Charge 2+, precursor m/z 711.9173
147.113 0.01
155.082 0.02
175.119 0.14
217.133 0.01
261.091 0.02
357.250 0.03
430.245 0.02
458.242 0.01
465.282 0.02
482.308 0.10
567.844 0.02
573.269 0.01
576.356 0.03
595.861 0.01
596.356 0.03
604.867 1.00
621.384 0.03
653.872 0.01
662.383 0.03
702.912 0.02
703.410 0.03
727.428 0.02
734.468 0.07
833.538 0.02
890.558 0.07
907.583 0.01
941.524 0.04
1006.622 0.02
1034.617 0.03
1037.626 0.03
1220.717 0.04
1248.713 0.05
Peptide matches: {"VN(deam)GPFGVIRPPLR": "99%"}
Modified residues: deamidation on N2; Elemental formula: C66H107N19O16; Calculated monoisotopic mass: 1421.8143 Da; Intensity explained: 91%; Backbone bonds with an ion: 7 of 12; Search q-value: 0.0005; Protein: 12S seed storage protein CRB (CRB, P15456); Position in protein: 244-256; Taxon: Arabidopsis thaliana; Measured neutral mass: 1421.820 Da; Residues the ladder does not order: P4-F5, V7-R9, P10-L12
Assigned peaks: 604.867: y11++ | 175.119: y1 | 482.308: y4 | 734.468: y6-NH3 | 890.558: y8-NH3 | 1248.713: b12 | 941.524: b9 | 1220.717: a12 | 662.383: y12++ | 621.384: y5-NH3 | 703.410: prec-H2O++ iso1 | 576.356: y10++ | 596.356: y11-NH3++ | 1037.626: y9-NH3 | 833.538: y7-NH3 | 702.912: prec-H2O++ | 155.082: int(GP) | 465.282: y4-NH3 | 567.844: y10-NH3++ | 653.872: y12-NH3++ | 907.583: y8 | 573.269: b6

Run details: The sample was prepared from Arabidopsis thaliana. The digesting enzyme was trypsin. Tandem mass spectra were obtained on Q Exactive HF by means of HCD fragmentation.